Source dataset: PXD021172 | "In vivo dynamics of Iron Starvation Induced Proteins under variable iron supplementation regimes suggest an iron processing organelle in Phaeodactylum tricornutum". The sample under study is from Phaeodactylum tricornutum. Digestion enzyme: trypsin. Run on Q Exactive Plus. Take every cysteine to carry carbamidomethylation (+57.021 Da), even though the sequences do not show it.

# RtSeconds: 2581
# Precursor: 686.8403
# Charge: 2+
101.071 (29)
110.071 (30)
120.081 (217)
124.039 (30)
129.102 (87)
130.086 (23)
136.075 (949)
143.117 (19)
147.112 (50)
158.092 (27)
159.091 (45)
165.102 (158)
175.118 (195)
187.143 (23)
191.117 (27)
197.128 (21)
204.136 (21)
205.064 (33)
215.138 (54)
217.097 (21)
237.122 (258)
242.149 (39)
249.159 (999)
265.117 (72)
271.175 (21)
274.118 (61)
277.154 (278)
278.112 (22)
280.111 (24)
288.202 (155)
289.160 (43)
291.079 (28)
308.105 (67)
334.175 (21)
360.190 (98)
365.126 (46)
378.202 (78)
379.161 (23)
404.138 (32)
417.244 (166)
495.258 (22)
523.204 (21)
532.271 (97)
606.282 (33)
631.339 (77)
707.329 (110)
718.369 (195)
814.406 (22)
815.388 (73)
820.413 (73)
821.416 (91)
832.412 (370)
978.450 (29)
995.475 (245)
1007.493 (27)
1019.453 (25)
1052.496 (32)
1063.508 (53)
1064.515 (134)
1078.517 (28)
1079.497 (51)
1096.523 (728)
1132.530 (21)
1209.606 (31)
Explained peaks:
y1+	175.118
y2+	288.202
y3+	417.244
y4+	532.271
y5+	631.339
y6+	718.369
y7+	832.412
y8+	995.475
y9+	1096.523
y10+	1209.606
b2+	277.154
b3+	378.202
y1-NH3+	158.092
y2-NH3+	271.175
y7-H2O+	814.406
y7-NH3+	815.388
y8-NH3+	978.450
y9-H2O+	1078.517
y9-NH3+	1079.497
b3-H2O+	360.190
a2+	249.159
internal IT-CO	187.143
internal IT-H2O	197.128
internal IT	215.138
internal TY-CO	237.122
internal TY	265.117
internal YN	278.112
internal TYN	379.161
Imm-Y	136.075
Potential peptides:
1. YITYNSVDELR	0.99
Precursor error: -0.7 ppm | Explained intensity: 75% | Cleavages seen: 10 of 10 | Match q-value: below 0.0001 | Source protein: acetylornithine transaminase (PHATRDRAFT_50577, B7GEJ6) | Protein positions: 228-238 | Residues the ladder does not order: none
Probable second peptide in the scan: FCGWITSTENR (2+), giving y2+ 289.160, b2+ 308.105, b3+ 365.126, y5+ 606.282, y6+ 707.329, y7+ 820.413, y9+ 1063.508